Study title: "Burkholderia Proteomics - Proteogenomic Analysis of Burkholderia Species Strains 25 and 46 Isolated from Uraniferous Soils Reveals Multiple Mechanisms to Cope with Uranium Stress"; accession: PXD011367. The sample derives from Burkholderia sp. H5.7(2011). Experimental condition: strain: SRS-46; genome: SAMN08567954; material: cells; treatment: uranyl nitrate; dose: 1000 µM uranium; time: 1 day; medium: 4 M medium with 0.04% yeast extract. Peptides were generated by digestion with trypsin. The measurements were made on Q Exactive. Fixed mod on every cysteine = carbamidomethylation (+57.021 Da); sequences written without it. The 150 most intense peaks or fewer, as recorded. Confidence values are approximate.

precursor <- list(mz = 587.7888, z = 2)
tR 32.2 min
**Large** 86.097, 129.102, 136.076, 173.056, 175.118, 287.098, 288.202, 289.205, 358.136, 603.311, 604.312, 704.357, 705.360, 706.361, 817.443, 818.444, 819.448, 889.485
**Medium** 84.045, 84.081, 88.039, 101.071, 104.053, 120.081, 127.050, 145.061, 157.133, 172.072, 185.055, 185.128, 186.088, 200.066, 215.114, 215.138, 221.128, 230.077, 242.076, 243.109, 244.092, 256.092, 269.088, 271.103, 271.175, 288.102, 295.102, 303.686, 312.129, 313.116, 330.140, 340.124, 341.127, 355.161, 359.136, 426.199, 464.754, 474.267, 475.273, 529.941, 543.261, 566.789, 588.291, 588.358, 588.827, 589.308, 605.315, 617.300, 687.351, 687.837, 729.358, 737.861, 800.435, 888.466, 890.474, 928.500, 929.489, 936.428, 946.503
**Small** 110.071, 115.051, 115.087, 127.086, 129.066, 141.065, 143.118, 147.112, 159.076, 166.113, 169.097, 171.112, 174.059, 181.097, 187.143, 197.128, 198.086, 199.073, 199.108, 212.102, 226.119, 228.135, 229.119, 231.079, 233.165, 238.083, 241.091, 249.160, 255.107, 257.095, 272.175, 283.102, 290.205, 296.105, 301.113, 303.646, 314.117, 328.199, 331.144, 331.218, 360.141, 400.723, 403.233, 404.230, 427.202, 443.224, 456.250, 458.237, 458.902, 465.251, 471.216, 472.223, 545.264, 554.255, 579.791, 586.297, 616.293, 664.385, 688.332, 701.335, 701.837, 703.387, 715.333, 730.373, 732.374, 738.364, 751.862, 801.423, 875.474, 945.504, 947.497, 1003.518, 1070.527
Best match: DGGGALTEADLR
Conf.: confident
Elemental formula: C47H79N15O20 | Precursor mass error: +0.4 ppm | Backbone bonds with an ion: 10 of 11 | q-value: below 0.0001 | Measured neutral mass: 1173.563 Da | Stretches of unproven order: D1-G2
Peak assignments: {"175.118": "y1+", "288.202": "y2+", "403.233": "y3+", "474.267": "y4+", "603.311": "y5+", "704.357": "y6+", "817.443": "y7+", "945.504": "y9+", "173.056": "b2+", "230.077": "b3+", "287.098": "b4+", "358.136": "b5+", "471.216": "b6+", "271.175": "y2-NH3+", "269.088": "b4-H2O+", "340.124": "b5-H2O+", "554.255": "b7-H2O+", "88.039": "a1+", "145.061": "a2+", "330.140": "a5+", "443.224": "a6+", "172.072": "internal GGG", "186.088": "internal GGA", "243.109": "internal GGGA", "84.045": "imm(E-H2O)", "86.097": "imm(L/I)", "174.059": "b2+ M+1", "231.079": "b3+ M+1", "272.175": "y2-NH3+ M+1", "288.102": "b4+ M+1", "289.205": "y2+ M+1", "290.205": "y2+ M+2", "331.144": "a5+ M+1", "341.127": "b5-H2O+ M+1", "359.136": "b5+ M+1", "360.141": "b5+ M+2", "475.273": "y4+ M+1"}